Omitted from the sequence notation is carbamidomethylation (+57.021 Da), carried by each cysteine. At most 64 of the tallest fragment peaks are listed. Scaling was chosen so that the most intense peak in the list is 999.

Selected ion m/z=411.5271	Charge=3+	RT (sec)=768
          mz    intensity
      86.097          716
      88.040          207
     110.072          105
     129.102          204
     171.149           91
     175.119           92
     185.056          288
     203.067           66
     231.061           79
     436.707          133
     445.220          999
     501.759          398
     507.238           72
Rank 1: DDLPRETACR (prob. 90%)
Elemental formula: C48H81N17O19S
Error: -1.7 ppm
Share of listed intensity explained: 80%
Cleavages seen: 4 of 9
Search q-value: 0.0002
Stretches of unproven order: P4-E6, T7-C9
What each peak is: 445.220 y7++, 86.097 imm. L/I, 501.759 y8++, 88.040 a1, 436.707 y7-NH3++, 175.119 y1, 231.061 b2, 507.238 y4, 203.067 a2

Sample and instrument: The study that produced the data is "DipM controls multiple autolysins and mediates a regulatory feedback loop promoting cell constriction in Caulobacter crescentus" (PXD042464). The sample comes from Caulobacter vibrioides. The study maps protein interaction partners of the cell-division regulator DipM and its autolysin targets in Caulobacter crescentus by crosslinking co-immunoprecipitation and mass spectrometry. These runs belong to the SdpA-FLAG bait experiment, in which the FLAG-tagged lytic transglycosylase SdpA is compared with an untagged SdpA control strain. The sample: strain: NA1000 derivative; material: cells; extract: anti-FLAG co-immunoprecipitation after formaldehyde crosslinking. The proteins were cleaved with trypsin. The fragmentation method was HCD, and the measurements were made on Q Exactive Plus.